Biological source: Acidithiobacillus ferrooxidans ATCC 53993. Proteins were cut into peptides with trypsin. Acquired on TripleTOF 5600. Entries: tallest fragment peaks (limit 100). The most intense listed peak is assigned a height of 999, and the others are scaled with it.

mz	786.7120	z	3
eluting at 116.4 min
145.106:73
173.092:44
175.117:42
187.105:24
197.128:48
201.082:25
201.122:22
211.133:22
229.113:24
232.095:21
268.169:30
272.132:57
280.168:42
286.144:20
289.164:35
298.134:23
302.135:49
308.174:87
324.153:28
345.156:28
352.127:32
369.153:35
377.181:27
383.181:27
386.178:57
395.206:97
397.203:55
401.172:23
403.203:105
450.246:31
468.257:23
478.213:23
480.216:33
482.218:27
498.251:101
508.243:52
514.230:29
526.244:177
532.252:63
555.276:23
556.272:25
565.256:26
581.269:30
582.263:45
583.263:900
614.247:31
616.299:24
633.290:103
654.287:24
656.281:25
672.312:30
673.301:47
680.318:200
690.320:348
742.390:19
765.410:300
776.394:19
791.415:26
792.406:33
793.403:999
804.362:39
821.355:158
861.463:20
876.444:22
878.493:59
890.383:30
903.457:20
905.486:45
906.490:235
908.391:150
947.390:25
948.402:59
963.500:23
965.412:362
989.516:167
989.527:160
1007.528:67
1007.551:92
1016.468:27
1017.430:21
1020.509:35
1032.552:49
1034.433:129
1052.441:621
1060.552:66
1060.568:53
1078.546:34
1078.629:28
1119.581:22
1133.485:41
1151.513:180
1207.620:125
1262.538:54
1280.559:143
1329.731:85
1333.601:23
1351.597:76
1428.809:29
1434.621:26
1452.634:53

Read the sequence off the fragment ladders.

The precursor at m/z 786.7120 with charge 3+ has a neutral mass of 2357.114 Da.

From a start of water plus a proton (19.018), the y ions read from the C-terminal end:
y1 175.117: +156.099 = R
y2 289.164: +114.047 = N
y3 403.203: +114.039 = N
y4 532.252: +129.049 = E
y5 633.290: +101.038 = T
y6 690.320: +57.030 = G
y7 821.355: +131.035 = M
y8 908.391: +87.036 = S
y9 965.412: +57.021 = G
y10 1052.441: +87.029 = S
y11 1151.513: +99.072 = V
y12 1280.559: +129.046 = E
y13 1351.597: +71.038 = A
y14 1452.634: +101.037 = T
Step from the last y ion to MH+: 905.49 = unidentified residues

b ladder (N-terminus first), start = proton (1.007):
b1 308.174: +307.167 = Y with the terminal +144.10
b2 395.206: +87.032 = S
b3 526.244: +131.038 = M
b4 583.263: +57.019 = G
b5 680.318: +97.055 = P
b6 793.403: +113.085 = L/I
b7 906.490: +113.087 = L/I
b8 1007.528: +101.038 = T
b10 1207.620: +200.092 = a gap, perhaps A + E

Matched to [iTRAQ4plex]-YSMGPLLTAEVSGSMGTENNR, 2357.111 Da calc. These steps cannot tell L from I.

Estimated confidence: confident
Interpreted peaks:
- 173.092: int(TA)
- 175.117: y1
- 232.095: int(SGS)
- 272.132: y2-NH3
- 289.164: y2
- 302.135: int(TAE)
- 308.174: b1
- 386.178: y3-NH3
- 395.206: b2
- 403.203: y3
- 498.251: a3
- 508.243: b3-H2O
- 514.230: y4-H2O
- 526.244: b3
- 532.252: y4
- 555.276: a4
- 565.256: b4-H2O
- 583.263: b4
- 633.290: y5
- 672.312: y6-H2O
- 673.301: y6-NH3
- 680.318: b5
- 690.320: y6
- 765.410: a6
- 793.403: b6
- 821.355: y7
- 878.493: a7
- 890.383: y8-H2O
- 906.490: b7
- 908.391: y8
- 947.390: y9-H2O
- 948.402: y9-NH3
- 965.412: y9
- 989.527: b8-H2O
- 1007.528: b8
- 1034.433: y10-H2O
- 1052.441: y10
- 1060.568: b9-H2O
- 1133.485: y11-H2O
- 1151.513: y11
- 1207.620: b10
- 1262.538: y12-H2O
- 1280.559: y12
- 1333.601: y13-H2O
- 1351.597: y13
- 1434.621: y14-H2O
- 1452.634: y14